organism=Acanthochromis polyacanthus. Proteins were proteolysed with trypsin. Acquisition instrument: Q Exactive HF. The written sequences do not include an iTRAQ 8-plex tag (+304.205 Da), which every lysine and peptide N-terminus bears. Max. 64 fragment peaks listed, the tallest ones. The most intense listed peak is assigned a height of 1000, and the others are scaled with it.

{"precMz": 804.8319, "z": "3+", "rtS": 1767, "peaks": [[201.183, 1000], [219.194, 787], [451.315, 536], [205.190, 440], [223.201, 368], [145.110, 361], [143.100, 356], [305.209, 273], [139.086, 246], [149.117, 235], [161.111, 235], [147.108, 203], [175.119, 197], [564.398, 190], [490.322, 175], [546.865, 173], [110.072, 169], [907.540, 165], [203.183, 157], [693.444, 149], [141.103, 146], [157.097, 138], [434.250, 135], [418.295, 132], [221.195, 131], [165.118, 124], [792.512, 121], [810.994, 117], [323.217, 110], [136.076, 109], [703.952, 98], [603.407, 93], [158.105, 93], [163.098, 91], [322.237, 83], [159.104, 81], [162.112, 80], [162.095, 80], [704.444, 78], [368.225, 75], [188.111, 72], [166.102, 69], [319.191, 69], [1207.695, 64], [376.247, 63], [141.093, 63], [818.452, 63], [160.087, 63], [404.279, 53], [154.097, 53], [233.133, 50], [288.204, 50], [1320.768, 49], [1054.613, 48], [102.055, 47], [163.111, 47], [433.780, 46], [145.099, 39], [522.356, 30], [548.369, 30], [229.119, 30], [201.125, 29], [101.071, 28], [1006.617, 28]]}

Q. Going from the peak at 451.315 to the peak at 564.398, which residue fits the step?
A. Measured gap 113.083 versus residue mass 113.084: a match to leucine or isoleucine (L/I).

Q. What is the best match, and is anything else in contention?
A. EKLILSNVDVELK (prob. 0.99)

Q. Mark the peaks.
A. {"y1 +K": 451.315, "y2 +L": 564.398, "y3 +E": 693.444, "y4 +V": 792.512, "y5 +D": 907.540, "y6 +V": 1006.617, "y8 +SN": 1207.695, "y9 +L": 1320.768, "b1 +E": 434.250, "b2++ +K": 433.780, "b3++ +L": 490.322, "b4++ +I": 546.865, "b5++ +L": 603.407, "b7++ +SN": 703.952, "b9++ +VD": 810.994, "imm E": 102.055}

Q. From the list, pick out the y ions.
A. y1, y2, y3, y4, y5, y6, y8 and y9.

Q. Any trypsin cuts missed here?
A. 1 altogether: after K2.

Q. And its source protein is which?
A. Isocitrate dehydrogenase [NADP] (A0A3Q1G8R7), residues 69 to 81 (shared; other genes: 1).

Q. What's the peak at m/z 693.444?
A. The annotation at m/z 693.444 is y3, which stands for the last 3 residues (ELK), charge 1+.